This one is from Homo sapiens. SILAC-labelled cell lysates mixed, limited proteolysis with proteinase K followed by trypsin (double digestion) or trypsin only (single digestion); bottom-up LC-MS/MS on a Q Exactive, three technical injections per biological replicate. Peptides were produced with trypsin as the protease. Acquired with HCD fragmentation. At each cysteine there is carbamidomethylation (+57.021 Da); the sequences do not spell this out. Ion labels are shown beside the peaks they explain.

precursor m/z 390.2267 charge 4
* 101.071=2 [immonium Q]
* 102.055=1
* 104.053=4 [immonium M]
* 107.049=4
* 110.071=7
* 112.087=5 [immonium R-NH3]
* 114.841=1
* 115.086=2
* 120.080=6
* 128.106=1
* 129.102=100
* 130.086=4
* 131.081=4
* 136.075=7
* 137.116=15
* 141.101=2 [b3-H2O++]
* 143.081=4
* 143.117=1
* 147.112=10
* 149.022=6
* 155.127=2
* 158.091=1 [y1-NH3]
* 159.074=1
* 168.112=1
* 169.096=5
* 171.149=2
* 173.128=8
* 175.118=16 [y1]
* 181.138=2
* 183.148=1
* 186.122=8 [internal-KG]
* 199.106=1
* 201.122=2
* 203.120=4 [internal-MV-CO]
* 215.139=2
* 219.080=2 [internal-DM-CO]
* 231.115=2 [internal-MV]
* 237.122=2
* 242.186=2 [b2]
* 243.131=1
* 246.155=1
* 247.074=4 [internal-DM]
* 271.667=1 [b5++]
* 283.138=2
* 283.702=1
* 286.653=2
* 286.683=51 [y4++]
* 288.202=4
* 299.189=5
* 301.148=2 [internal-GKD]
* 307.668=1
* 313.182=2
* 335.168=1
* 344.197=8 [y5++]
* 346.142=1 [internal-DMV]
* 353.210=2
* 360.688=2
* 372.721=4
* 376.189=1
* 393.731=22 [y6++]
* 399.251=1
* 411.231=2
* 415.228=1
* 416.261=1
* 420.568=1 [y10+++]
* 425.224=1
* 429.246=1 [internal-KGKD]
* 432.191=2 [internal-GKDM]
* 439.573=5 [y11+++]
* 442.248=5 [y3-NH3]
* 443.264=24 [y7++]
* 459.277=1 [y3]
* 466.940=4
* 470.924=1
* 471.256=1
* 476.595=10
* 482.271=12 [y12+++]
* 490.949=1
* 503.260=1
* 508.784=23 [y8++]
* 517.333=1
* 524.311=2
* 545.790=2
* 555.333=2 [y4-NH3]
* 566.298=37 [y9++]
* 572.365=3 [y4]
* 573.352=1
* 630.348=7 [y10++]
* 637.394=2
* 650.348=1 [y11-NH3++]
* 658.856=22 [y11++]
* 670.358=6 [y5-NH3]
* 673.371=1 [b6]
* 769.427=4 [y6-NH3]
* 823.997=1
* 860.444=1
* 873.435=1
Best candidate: LKGKDMVVDIQRR
Estimated confidence: near certain, 99%
Molecular formula: C66H120N22O19S | Theoretical neutral mass: 1556.8821 Da | Precursor error: -2.8 ppm | Explained intensity: 52% | Bond coverage: 11 of 12 | Protein: Nuclear migration protein nudC (NUDC, Q9Y266) | Taxon: Homo sapiens | Observed mass: 1556.878 Da | Order not fixed by the main ion series: Q11-R12